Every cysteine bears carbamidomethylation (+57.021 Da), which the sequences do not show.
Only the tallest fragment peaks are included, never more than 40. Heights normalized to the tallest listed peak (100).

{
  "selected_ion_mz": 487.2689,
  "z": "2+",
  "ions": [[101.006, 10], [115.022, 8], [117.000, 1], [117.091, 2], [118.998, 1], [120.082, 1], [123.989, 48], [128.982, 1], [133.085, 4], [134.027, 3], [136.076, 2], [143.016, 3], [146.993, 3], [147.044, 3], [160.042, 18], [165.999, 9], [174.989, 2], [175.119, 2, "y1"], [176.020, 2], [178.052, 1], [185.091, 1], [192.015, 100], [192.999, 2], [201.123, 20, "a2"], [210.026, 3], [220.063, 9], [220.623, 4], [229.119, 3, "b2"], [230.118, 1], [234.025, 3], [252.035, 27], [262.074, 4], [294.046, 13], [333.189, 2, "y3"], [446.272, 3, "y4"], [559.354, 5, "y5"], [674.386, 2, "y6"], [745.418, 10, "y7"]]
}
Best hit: DIADLLSAR
Match probability: 0.90
Calculated monoisotopic mass: 972.5240 Da
Mass error: -0.8 ppm
Matched intensity: 14%
Backbone bonds with an ion: 6 of 8
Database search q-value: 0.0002
Measured neutral mass: 972.523 Da

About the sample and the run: Proteins were subjected to digestion with trypsin. Acquisition was done on Orbitrap Fusion. These are deconvoluted peaks, so an ion of higher charge, the precursor included, can appear at its 1+ m/z.